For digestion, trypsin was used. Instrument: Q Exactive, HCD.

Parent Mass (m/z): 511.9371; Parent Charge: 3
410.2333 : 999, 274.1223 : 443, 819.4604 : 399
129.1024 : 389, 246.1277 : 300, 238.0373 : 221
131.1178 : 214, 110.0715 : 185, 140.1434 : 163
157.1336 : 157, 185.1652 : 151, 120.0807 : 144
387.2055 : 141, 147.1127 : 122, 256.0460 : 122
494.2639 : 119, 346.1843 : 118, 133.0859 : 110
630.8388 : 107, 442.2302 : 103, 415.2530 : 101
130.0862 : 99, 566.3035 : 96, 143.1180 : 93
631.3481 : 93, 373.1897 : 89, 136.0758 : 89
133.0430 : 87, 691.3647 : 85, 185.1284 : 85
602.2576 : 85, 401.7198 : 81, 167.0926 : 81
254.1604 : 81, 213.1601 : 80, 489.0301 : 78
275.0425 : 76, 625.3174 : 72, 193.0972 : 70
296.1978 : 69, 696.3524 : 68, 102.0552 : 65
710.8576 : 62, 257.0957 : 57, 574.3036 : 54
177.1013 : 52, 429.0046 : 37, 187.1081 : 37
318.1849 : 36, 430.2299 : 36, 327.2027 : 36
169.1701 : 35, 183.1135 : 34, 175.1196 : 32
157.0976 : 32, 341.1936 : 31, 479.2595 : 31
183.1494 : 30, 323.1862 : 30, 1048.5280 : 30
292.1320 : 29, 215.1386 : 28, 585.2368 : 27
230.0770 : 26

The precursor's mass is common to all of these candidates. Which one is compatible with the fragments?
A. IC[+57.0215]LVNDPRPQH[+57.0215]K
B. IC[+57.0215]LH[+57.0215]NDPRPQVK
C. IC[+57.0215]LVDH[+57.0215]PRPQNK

IC[+57.0215]LVNDPRPQH[+57.0215]K, option A. Matched b and y ions stand at 11 for A, 6 for B and 7 for C.

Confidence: 0.90
Ions assigned:
y1	147.1127
y2	341.1936
y4	566.3035
y6	819.4604
y6++	410.2333
y8	1048.5280
y9++	574.3036
y10++	630.8388
y11++	710.8576
b2	274.1223
b3	387.2055
y1-H2O	129.1024
y1-NH3	130.0862
y6-NH3++	401.7198
a2	246.1277
int LV-CO	185.1652
int LV	213.1601
int ND	230.0770
int PR	254.1604
int LVN	327.2027
int C[+57.0215]LV	373.1897
int LVND	442.2302
H immonium	110.0715
C(cam) immonium	133.0430